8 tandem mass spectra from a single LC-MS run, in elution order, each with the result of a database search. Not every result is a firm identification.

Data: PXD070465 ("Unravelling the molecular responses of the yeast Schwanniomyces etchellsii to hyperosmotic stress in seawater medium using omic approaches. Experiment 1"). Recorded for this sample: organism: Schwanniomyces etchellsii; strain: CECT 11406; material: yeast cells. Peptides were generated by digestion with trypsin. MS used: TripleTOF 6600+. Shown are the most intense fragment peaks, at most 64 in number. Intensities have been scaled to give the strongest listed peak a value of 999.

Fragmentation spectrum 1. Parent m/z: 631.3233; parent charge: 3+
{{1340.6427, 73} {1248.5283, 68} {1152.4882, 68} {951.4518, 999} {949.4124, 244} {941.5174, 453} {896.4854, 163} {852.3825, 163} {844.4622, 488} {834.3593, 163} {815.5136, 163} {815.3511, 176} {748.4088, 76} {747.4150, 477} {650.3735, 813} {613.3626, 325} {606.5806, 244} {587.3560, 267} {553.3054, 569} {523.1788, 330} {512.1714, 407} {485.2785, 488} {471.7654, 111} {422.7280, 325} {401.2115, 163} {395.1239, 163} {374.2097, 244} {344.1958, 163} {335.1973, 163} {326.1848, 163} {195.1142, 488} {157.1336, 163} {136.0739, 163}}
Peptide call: TSYEDKQVPPPPPPPSR
Match probability: 90%
Not ruled out: nothing close
Matched intensity: 53%
Precursor neutral mass: 1890.948 Da
Ions assigned:
y5	553.3054
y6	650.3735
y7	747.4150
y7++	374.2097
y8	844.4622
y9	941.5174
b7	852.3825
b8	951.4518
b7-H2O	834.3593
PP internal	195.1142
imm Y	136.0739

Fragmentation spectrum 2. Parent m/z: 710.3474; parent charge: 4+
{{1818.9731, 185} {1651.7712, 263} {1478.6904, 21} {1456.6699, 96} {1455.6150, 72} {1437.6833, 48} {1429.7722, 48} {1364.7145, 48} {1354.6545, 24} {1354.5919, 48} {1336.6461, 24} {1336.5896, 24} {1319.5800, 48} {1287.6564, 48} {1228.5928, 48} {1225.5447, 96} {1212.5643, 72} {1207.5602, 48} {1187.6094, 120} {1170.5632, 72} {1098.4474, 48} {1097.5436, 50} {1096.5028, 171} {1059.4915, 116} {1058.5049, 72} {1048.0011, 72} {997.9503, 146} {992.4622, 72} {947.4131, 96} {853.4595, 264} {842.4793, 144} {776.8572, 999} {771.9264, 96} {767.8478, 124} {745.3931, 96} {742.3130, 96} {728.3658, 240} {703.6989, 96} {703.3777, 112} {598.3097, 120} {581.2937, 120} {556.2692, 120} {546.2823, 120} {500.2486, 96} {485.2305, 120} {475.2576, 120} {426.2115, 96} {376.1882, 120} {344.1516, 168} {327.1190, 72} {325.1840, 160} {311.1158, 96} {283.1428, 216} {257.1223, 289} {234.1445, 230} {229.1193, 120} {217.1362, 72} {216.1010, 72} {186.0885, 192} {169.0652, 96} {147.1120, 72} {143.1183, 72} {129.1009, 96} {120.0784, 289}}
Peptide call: ANAIDLFVTNQVPTEEPEKSEYESK
Match probability: 99%
Not ruled out: nothing close
Matched intensity: 57%
Precursor neutral mass: 2837.360 Da
Ions assigned:
y1	147.1120
y2	234.1445
y6	742.3130
y9	1096.5028
y10	1225.5447
y11	1354.5919
y12	1455.6150
y13++	776.8572
y14	1651.7712
y17++	997.9503
b2	186.0885
b3	257.1223
b5	485.2305
b6	598.3097
b7	745.3931
b11	1187.6094
y1-H2O	129.1009
y10-H2O	1207.5602
y11-H2O	1336.5896
y13-H2O++	767.8478
b6-NH3	581.2937
b7-NH3	728.3658
b11-NH3	1170.5632
QVP internal	325.1840
TNQ internal	344.1516
imm F	120.0784

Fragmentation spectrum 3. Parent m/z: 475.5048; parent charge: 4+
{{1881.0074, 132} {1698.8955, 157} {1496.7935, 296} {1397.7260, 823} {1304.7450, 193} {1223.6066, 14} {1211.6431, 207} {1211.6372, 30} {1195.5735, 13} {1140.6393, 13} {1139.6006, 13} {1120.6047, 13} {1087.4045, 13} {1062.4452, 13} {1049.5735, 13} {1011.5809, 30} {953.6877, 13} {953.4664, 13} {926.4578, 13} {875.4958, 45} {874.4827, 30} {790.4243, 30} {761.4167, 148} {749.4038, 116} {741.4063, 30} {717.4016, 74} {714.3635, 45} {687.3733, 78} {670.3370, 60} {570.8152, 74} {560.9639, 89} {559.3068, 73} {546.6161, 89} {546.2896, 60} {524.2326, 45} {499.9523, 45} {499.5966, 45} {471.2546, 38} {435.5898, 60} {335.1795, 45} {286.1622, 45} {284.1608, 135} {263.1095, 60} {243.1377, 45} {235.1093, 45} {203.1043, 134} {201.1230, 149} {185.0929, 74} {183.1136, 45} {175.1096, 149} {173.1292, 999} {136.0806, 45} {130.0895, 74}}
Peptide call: SLTTVWAEHLSEEIKR
Match probability: 90%
Not ruled out: nothing close
Matched intensity: 64%
Precursor neutral mass: 1897.990 Da
Ions assigned:
y6	761.4167
y7	874.4827
y9++	570.8152
y10	1211.6372
y11	1397.7260
y12	1496.7935
y12+++	499.5966
y14	1698.8955
b2	201.1230
y13-H2O++	790.4243
b2-H2O	183.1136
b3-H2O	284.1608
b7-H2O	741.4063
a2	173.1292
precursor-NH3++++	471.2546
TT-CO internal	175.1096
TT-H2O internal	185.0929
TT internal	203.1043

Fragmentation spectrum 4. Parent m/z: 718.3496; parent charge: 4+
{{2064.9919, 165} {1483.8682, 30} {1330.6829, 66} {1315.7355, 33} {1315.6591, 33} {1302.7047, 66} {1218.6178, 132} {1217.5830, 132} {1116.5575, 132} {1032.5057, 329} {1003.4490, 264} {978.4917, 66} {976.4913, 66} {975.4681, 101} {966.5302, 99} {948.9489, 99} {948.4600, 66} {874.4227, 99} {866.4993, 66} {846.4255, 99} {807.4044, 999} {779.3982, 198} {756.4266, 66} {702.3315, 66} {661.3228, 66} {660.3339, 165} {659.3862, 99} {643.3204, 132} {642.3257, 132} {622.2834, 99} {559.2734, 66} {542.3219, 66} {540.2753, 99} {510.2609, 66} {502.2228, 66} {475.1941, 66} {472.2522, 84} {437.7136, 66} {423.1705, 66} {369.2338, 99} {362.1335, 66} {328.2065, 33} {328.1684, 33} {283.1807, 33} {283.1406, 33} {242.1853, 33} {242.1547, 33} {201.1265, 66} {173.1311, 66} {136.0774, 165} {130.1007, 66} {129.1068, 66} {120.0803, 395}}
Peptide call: VRTDSTFPAGFM[Oxidation]DVITLEATNEHFR
Match probability: 99%
Not ruled out: nothing close
Matched intensity: 54%
Precursor neutral mass: 2869.369 Da
Ions assigned:
y5	702.3315
y7	874.4227
y7++	437.7136
y8	1003.4490
y9	1116.5575
y10	1217.5830
y11	1330.6829
y16++	948.4600
b4	472.2522
b5	559.2734
b6	660.3339
b7	807.4044
b10	1032.5057
y17-NH3++	975.4681
b2-NH3++	120.0803
b6-H2O	642.3257
AGFM[Oxidation] internal	423.1705

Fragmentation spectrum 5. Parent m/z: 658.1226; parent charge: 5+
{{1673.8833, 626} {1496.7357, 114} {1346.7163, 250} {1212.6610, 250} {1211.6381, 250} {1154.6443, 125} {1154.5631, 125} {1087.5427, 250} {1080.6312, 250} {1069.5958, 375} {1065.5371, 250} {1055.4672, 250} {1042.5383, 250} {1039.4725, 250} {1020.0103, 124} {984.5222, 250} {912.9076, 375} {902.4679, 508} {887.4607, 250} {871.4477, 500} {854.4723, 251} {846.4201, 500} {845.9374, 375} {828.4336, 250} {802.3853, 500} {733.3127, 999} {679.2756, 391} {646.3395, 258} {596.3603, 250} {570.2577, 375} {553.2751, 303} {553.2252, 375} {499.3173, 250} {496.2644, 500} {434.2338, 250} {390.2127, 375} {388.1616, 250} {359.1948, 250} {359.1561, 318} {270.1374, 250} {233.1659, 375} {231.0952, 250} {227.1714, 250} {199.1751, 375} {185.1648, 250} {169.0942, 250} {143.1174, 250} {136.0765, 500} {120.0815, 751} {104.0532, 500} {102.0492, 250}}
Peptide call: KDDPNYIQEFSNYPNHIGLGLFDIHSPR
Match probability: 90%
Not ruled out: nothing close
Matched intensity: 31%
Precursor neutral mass: 3285.577 Da
Ions assigned:
y4	496.2644
y7	871.4477
y8	984.5222
y10	1154.6443
y11	1211.6381
b3	359.1561
b5	570.2577
b6	733.3127
y15-NH3++	828.4336
b5-NH3	553.2252
imm F	120.0815
imm Y	136.0765

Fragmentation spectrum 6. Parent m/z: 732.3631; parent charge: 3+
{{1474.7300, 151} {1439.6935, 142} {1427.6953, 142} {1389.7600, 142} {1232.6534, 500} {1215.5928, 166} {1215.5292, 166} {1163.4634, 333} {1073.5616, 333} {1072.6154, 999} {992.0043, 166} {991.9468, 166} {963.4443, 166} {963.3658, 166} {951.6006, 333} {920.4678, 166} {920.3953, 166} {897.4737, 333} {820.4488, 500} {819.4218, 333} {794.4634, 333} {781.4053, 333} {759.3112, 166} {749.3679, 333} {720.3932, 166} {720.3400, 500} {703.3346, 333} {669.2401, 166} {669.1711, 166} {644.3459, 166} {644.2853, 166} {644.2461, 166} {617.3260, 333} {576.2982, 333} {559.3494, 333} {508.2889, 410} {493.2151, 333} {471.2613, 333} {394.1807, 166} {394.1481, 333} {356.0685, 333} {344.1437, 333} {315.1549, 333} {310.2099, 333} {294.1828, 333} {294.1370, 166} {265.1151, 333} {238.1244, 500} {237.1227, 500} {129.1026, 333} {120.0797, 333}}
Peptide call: TYEVDLNQC[Carbamidomethyl]GPM[Oxidation]VLDAILK
Match probability: 90%
Not ruled out: nothing close
Matched intensity: 33%
Precursor neutral mass: 2194.067 Da
Ions assigned:
y5	559.3494
y9++	508.2889
y10	1072.6154
y11	1232.6534
y13	1474.7300
b2	265.1151
b8	963.4443
y1-H2O	129.1026
y11-NH3	1215.5928
b6-H2O	703.3346
b10-NH3	1163.4634
a2	237.1227
EVD internal	344.1437

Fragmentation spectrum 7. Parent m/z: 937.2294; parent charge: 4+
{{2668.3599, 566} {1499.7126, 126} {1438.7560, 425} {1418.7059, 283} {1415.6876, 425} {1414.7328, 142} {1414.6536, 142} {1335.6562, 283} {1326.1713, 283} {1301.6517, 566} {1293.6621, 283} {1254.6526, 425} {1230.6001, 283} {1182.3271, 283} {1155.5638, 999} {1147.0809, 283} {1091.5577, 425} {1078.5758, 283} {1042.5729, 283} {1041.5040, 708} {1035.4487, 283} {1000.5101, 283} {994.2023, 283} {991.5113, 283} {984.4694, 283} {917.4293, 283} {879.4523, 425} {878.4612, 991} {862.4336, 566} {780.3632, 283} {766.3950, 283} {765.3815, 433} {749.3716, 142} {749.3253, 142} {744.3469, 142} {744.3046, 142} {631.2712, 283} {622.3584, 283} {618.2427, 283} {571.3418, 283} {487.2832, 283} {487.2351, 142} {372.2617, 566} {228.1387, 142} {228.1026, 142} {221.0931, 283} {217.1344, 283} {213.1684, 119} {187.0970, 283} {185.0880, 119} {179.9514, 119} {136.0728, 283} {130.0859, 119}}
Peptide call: YGSTGSTLIVVPFNQGSKQDVEALVNYIYDDPKK
Match probability: 90%
Not ruled out: nothing close
Matched intensity: 46%
Precursor neutral mass: 3744.888 Da
Ions assigned:
y3	372.2617
y4	487.2832
y6	765.3815
y7	878.4612
y9	1155.5638
y10	1254.6526
y12	1438.7560
y19++	1091.5577
y23	2668.3599
b2	221.0931
b11	1078.5758
y1-NH3	130.0859
y20-NH3++	1147.0809
y23-NH3++	1326.1713
b9-H2O	862.4336
b14-H2O	1418.7059
PFNQ internal	487.2351
imm Y	136.0728

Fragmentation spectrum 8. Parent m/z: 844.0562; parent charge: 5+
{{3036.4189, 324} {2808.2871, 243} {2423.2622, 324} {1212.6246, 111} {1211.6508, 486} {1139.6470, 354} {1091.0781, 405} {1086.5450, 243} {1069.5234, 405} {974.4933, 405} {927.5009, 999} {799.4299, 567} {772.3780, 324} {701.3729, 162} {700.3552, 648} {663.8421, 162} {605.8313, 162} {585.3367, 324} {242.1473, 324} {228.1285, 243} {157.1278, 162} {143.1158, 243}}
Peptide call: DDVSQKVQALQLGLALRDEVQDLEAAGITVIQVDEPAIR
Match probability: 60%
Not ruled out: nothing close
Precursor neutral mass: 4215.245 Da
Ions assigned:
y5	585.3367
y6	700.3552
y7	799.4299
y8	927.5009
y10	1139.6470
b7	772.3780
b11	1212.6246
b22++	1211.6508